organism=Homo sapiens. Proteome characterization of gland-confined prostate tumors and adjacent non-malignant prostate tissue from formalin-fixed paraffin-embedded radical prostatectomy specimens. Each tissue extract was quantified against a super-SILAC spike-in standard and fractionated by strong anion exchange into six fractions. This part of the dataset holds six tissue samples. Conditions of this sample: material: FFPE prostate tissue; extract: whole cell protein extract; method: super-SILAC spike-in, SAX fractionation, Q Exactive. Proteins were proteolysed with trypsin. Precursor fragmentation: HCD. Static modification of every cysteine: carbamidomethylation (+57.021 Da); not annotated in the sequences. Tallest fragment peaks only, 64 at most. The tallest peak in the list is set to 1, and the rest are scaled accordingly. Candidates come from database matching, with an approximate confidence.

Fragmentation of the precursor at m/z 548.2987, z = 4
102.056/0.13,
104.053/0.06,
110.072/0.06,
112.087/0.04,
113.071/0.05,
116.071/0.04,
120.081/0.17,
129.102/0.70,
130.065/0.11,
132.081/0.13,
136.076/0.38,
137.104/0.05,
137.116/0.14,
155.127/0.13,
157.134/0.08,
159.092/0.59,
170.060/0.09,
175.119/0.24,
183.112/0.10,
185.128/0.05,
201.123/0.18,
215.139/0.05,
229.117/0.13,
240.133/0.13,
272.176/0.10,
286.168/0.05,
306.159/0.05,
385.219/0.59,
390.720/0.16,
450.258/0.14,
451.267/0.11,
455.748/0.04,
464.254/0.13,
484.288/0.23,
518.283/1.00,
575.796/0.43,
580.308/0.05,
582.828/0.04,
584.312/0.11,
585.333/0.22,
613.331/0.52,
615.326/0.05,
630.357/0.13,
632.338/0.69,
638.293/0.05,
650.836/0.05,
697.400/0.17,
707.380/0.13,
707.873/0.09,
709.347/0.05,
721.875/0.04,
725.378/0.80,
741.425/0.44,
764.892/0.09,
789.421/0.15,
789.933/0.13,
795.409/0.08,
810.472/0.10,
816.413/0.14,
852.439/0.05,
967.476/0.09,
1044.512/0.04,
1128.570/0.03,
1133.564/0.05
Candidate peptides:
1. RLDVEKWIDGRLEELYR (confidence 0.99)
Modified residues: none
Formula: C98H156N28O29
Calculated mass: 2189.1593 Da
Mass error: +2.9 ppm
Matched intensity: 62%
Assigned peaks: 518.28 y8++; 725.38 y11++; 632.34 y10++; 385.22 b3; 159.09 imm. W; 613.33 b5; 741.43 b6; 575.80 y9++; 136.08 imm. Y; 175.12 y1; 484.29 b4; 585.33 a5; 201.12 internal LD-CO; 789.42 y12++; 102.06 imm. E; 229.12 internal LD; 464.25 b7++; 451.27 y3; 580.31 y4; 709.35 y5; 1133.56 y9-NH3; 112.09 imm. R-NH3